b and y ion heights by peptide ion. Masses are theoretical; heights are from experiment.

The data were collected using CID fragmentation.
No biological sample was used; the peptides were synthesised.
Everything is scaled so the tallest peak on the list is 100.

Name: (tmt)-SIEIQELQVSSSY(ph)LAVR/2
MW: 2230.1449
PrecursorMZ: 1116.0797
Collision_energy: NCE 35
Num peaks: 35
317.202 5 b1
345.224 10 y3
430.286 17 b2
458.309 9 y4
481.721 4 y8^2
531.255 9 y9^2
559.329 74 b3
595.284 4 y10^2
672.413 43 b4
701.338 9 y5
716.348 8 y12^2
788.370 20 y6
800.472 49 b5
836.919 1 y14^2
875.402 35 y7
901.440 27 y15^2
929.514 80 b6
957.982 5 y16^2
962.434 100 y8
1042.598 83 b7
1061.503 57 y9
1170.657 68 b8
1189.561 5 y10
1269.725 89 b9
1302.645 49 y11
1356.757 17 b10
1431.688 18 y12
1443.789 7 b11
1530.821 3 b12
1672.831 23 y14
1773.851 2 b13
1801.873 3 y15
1886.935 5 b14
1914.957 4 y16
1957.972 4 b15

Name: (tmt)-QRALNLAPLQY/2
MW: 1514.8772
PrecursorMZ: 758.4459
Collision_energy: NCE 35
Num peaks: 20
310.140 7 y2
358.229 2 b1
406.751 4 b5^2
423.224 1 y3
463.293 6 b6^2
498.811 24 b7^2
514.330 1 b2
520.277 26 y4
547.338 18 b8^2
585.367 4 b3
591.314 8 y5
603.880 28 b9^2
667.909 95 b10^2
698.451 10 b4
704.398 2 y6
812.494 6 b5
925.578 15 b6
996.615 100 b7
1158.663 2 y10
1206.752 15 b9

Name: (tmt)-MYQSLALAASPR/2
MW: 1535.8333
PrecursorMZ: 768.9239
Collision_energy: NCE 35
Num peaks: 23
272.172 7 y2
343.203 2 y7^2
359.204 9 y3
361.211 54 b1
430.241 11 y4
501.278 26 y5
524.274 31 b2
588.822 3 y11^2
614.362 21 y6
652.333 39 b3
685.399 38 y7
739.365 31 b4
798.483 21 y8
852.449 31 b5
885.515 47 y9
923.486 67 b6
1013.574 53 y10
1036.570 45 b7
1107.607 41 b8
1176.637 100 y11
1178.644 39 b9
1265.676 25 b10
1362.729 9 b11

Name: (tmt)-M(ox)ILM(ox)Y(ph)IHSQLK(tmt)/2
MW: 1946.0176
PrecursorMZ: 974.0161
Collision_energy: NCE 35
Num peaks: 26
376.276 100 y1
377.206 41 b1
489.360 43 y2
490.290 47 b2
599.315 6 y7^2
603.374 27 b3
617.418 38 y3
622.294 6 b7^2
704.450 87 y4
729.375 11 y9^2
729.840 7 b9^2
750.409 12 b4
785.917 16 y10^2
786.382 12 b10^2
841.509 92 y5
954.593 39 y6
993.439 5 b5
1106.523 38 b6
1197.623 35 y7
1243.582 45 b7
1330.614 12 b8
1344.658 30 y8
1457.743 51 y9
1458.672 35 b9
1570.827 37 y10
1571.756 55 b10

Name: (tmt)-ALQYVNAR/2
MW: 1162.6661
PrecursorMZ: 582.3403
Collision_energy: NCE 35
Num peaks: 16
175.119 17 y1
230.137 55 y4^2
246.156 38 y2
301.207 59 b1
360.199 10 y3
414.291 51 b2
432.240 1 y7^2
459.267 18 y4
542.350 94 b3
622.331 35 y5
705.413 100 b4
750.389 54 y6
804.482 84 b5
863.473 78 y7
918.525 52 b6
989.562 45 b7

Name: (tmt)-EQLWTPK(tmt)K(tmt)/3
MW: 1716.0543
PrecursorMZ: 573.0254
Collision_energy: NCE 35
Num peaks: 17
188.642 2 y1^2
359.213 22 b1
376.276 26 y1
415.797 100 y3^2
466.321 54 y4^2
487.271 29 b2
559.360 29 y5^2
600.355 37 b3
615.902 32 y6^2
671.400 35 b7^2
679.932 55 y7^2
733.534 3 y2
786.435 29 b4
830.586 35 y3
887.482 29 b5
931.634 12 y4
1117.713 5 y5

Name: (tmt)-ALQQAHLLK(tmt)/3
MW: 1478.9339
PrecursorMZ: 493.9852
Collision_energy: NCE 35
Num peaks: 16
370.255 15 y4^2
376.276 23 y1
405.774 2 y5^2
414.291 4 b2
439.756 100 b6^2
469.803 1 y6^2
489.360 47 y2
496.298 1 b7^2
542.350 7 b3
552.840 13 b8^2
590.374 1 y8^2
602.444 41 y3
670.409 10 b4
739.503 9 y4
741.446 39 b5
810.540 1 y5

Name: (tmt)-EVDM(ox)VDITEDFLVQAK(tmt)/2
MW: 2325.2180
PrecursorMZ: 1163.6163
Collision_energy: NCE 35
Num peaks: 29
359.213 7 b1
376.276 10 y1
447.313 15 y2
458.281 6 b2
573.308 58 b3
575.371 25 y3
674.440 15 y4
720.344 9 b4
787.524 11 y5
819.412 10 b5
934.592 100 y6
984.513 3 y15^2
1047.523 19 b7
1049.619 19 y7
1148.571 5 b8
1178.662 12 y8
1277.613 9 b9
1279.710 41 y9
1392.794 96 y10
1507.821 25 y11
1539.709 9 b11
1606.889 8 y12
1652.793 16 b12
1751.861 23 b13
1753.924 34 y13
1868.951 7 y14
1879.920 9 b14
1950.957 9 b15
1968.020 6 y15

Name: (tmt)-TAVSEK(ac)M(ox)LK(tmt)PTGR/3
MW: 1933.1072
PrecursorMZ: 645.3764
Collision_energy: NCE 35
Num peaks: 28
232.140 1 y2
331.218 9 b1
394.253 10 y5^2
402.255 10 b2
430.241 45 y4
444.255 4 b6^2
450.795 9 y6^2
501.323 20 b3
517.773 1 b7^2
524.313 5 y7^2
574.315 2 b8^2
588.355 10 b4
609.366 100 y8^2
673.887 4 y9^2
717.398 48 b5
752.944 78 b9^2
766.937 8 y11^2
787.499 8 y5
801.470 3 b10^2
802.456 18 y12^2
851.994 7 b11^2
880.505 22 b12^2
887.504 21 b6
900.583 7 y6
1034.539 2 b7
1047.618 1 y7
1147.623 1 b8
1346.766 1 y9